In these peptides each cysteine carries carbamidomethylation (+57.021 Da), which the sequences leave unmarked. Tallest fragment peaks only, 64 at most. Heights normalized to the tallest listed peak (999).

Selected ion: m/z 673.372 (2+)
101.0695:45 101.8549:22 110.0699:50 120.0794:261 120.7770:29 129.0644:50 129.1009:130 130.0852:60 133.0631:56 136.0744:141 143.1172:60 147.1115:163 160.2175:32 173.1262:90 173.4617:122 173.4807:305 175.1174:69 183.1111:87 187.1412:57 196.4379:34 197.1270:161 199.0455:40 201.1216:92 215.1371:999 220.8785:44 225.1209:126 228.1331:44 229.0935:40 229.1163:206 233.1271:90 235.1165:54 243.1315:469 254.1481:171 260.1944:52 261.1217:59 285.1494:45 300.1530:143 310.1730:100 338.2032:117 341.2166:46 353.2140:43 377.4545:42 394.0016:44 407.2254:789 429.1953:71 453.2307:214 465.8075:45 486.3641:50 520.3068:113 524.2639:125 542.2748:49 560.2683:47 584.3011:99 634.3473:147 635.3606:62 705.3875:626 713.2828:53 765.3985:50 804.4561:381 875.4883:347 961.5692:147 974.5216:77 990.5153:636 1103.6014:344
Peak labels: 147.1115: y1 +K, 310.1730: y2 +Y, 407.2254: y3 +P, 520.3068: y4 +L, 634.3473: y5 +N, 705.3875: y6 +A, 804.4561: y7 +V, 875.4883: y8 +A, 990.5153: y9 +D, 1103.6014: y10 +L, 243.1315: b2 +EL, 542.2748: b5 +LDA, 129.1009: y1-H2O, 130.0852: y1-NH3, 225.1209: b2-H2O, 338.2032: b3-H2O, 453.2307: b4-H2O, 524.2639: b5-H2O, 215.1371: a2, 201.1216: internal-LD-CO, 228.1331: internal-NL, 229.1163: internal-LD, 233.1271: internal-PY-CO, 261.1217: internal-PY, 300.1530: internal-LDA, 136.0744: Imm-Y
Best candidate: ELLDAVANLPYK
Match confidence: almost certain
Formula: C62H100N14O19
Calculated mass: 1344.7289 Da
Matched intensity: 70%
Backbone bonds with an ion: 10 of 11
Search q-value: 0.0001
Order not fixed by the main ion series: E1-L2

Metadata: Taxon: Labeo rohita. Sample conditions: material: intestine tissue; treatment: vehicle (PBS injection); time: 48 hours post infection. The proteins underwent trypsin digestion. Peptides were fragmented with HCD and the spectra were recorded on Orbitrap Fusion.